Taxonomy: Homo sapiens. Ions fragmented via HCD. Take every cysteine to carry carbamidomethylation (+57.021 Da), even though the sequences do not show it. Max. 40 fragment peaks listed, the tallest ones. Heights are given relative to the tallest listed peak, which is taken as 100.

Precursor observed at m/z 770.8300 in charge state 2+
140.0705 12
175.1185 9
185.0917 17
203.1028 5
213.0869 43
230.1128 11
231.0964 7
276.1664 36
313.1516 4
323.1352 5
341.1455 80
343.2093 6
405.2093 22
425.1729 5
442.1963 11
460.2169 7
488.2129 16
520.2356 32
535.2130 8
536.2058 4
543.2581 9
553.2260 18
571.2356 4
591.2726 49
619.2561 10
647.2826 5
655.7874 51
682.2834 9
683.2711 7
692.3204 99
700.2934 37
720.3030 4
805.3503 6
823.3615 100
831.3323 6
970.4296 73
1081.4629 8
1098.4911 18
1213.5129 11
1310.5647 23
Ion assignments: y(1) 175.1185; a(2) 203.1028; b(2)-18 213.0869; b(2) 231.0964; y(2) 276.1664; int PDQ 341.1455; y(3) 405.2093; int TPDQ 442.1963; int PDQF 488.2129; y(4) 520.2356; b(5)-18 553.2260; b(5) 571.2356; y(5) 591.2726; int PDQFM 619.2561; y(11)^2 655.7874; y(6) 692.3204; b(6)-18 700.2934; int PDQFMT 720.3030; y(7)-18 805.3503; y(7) 823.3615; b(7)-18 831.3323; y(8) 970.4296; y(9)-17 1081.4629; y(9) 1098.4911; y(10) 1213.5129; y(11) 1310.5647
Interpretation: ETPDQFMTADETR
Assignment confidence: 0.99
Competing matches: -
Modified residues: none
Elemental formula: C63H97N17O26S
Monoisotopic mass: 1539.6511 Da
Error: -3.7 ppm
Explained intensity: 88%
Backbone bonds with an ion: 11 of 12
Taxon: Homo sapiens
Precursor neutral mass: 1539.645 Da